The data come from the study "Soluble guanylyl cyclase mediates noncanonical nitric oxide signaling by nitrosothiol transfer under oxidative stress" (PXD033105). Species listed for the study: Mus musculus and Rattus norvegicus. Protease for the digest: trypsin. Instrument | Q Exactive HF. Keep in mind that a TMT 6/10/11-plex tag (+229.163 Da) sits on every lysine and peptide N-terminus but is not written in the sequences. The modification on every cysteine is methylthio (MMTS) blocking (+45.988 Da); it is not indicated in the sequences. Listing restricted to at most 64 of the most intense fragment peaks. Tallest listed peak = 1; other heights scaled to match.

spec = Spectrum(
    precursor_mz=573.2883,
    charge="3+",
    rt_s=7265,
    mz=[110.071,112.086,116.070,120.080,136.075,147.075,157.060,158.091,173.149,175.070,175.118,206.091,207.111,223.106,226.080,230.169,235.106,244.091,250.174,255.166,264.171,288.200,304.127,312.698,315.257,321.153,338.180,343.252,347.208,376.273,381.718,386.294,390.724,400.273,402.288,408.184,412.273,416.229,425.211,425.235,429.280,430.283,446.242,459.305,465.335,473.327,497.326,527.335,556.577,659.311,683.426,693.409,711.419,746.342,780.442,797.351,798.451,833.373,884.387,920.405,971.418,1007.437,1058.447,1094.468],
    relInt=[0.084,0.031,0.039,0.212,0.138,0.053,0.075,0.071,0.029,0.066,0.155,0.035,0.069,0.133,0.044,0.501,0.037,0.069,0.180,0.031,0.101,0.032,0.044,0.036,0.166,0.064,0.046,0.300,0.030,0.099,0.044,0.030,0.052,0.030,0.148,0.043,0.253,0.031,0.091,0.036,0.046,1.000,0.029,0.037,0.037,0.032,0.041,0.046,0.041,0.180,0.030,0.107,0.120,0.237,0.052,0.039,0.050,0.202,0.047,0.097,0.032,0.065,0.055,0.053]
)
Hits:
1. LSPPSSSSSSFSYR (confidence 0.99)
Theoretical neutral mass: 1716.8522 Da
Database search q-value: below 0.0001
Taxon: Rattus norvegicus
Order taken from the database: S10-F11
Assigned peaks: 430.283: b2; 230.169: tag ion; 343.252: b1; 412.273: b2-H2O; 746.342: y6; 120.080: F immonium; 833.373: y7; 659.311: y5; 315.257: a1; 175.118: y1; 402.288: a2; 136.075: Y immonium; 711.419: b5; 693.409: b5-H2O; 920.405: y8; 425.211: y3; 157.060: internal SS-H2O; 158.091: y1-NH3; 207.111: internal SF-CO; 175.070: internal SS; 1007.437: y9; 321.153: y2-NH3; 147.075: internal SS-CO; 1094.468: y10; 780.442: b6-H2O; 798.451: b6; 338.180: y2; 527.335: b3; 408.184: y3-NH3; 235.106: internal SF; 112.086: R-NH3 immonium; 683.426: a5